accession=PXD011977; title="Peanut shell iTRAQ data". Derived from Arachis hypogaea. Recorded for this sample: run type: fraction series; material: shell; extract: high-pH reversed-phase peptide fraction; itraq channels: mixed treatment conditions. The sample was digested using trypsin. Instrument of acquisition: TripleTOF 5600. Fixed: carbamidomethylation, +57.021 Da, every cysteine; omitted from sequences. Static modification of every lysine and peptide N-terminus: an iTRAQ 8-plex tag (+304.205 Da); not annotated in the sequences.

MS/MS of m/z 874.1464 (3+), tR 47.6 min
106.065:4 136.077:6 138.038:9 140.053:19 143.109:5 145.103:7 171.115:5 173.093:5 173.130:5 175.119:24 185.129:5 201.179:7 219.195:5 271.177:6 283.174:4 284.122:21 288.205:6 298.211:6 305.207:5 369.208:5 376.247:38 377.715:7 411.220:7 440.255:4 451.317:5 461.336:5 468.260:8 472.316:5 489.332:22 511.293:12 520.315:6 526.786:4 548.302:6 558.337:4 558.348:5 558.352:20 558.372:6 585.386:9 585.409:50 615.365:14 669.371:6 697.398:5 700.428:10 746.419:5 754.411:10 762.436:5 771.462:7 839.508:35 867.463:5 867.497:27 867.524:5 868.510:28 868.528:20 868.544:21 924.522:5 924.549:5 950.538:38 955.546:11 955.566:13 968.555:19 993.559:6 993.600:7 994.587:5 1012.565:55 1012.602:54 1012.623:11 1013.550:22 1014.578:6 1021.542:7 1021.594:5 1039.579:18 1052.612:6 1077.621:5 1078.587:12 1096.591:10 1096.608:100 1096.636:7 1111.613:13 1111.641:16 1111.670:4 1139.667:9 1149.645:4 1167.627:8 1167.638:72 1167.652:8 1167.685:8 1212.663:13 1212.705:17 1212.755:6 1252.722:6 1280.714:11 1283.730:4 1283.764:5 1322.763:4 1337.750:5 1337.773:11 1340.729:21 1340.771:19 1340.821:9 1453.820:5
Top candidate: CKDLSAGVIGSCYLLSIR
Probability correct: 0.80
Lower-ranked matches: other (0.20)
Measured neutral mass: 2619.417 Da
Matched peaks: immonium Y at 136.077; y(1) at 175.119; y(2)-NH3 at 271.177; y(2) at 288.205; b(2)-H2O 2+ at 440.255; y(12) 2+ at 669.371; precursor-NH3 3+ at 868.510; y(7) at 924.522; y(8)-H2O at 993.559; b(3)-H2O at 994.587; b(3) at 1012.565; y(17) 2+ at 1078.587; b(5) at 1212.705; y(11) at 1280.714; b(6) at 1283.730; b(7)-H2O at 1322.763; y(12) at 1337.750; b(7) at 1340.729